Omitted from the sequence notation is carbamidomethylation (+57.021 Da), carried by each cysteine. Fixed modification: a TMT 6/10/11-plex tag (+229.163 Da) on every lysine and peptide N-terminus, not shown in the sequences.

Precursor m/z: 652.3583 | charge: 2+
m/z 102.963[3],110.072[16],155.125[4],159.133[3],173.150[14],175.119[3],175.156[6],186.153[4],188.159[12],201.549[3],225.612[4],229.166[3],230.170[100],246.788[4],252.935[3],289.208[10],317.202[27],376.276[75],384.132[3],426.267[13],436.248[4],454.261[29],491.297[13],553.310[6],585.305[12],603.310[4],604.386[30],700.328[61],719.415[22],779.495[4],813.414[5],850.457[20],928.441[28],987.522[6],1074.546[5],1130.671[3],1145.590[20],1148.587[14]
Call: SHMDIDK (99%)
Modifications: only the fixed ones
Precursor error: +1.0 ppm
Intensity explained: 77%
Backbone bonds with an ion: 6 of 6
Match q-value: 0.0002
Species: Homo sapiens
Precursor neutral mass: 1302.702 Da
Termini: one end was not made by the enzyme
Residues the ladder does not order: none
Peak labels:
m/z 102.963[3] ?,110.072[16] immonium H,155.125[4] ?,159.133[3] ?,173.150[14] ?,175.119[3] ?,175.156[6] ?,186.153[4] ?,188.159[12] ?,201.549[3] ?,225.612[4] ?,229.166[3] ?,230.170[100] cleaved tag,246.788[4] ?,252.935[3] ?,289.208[10] a1,317.202[27] b1,376.276[75] y1,384.132[3] internal-HMD,426.267[13] a2,436.248[4] b2-H2O,454.261[29] b2,491.297[13] ?,553.310[6] ?,585.305[12] b3,603.310[4] ?,604.386[30] y3,700.328[61] b4,719.415[22] y4,779.495[4] ?,813.414[5] b5,850.457[20] y5,928.441[28] b6,987.522[6] y6,1074.546[5] ?,1130.671[3] ?,1145.590[20] ?,1148.587[14] ?

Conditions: Species: Homo sapiens. enzyme=trypsin.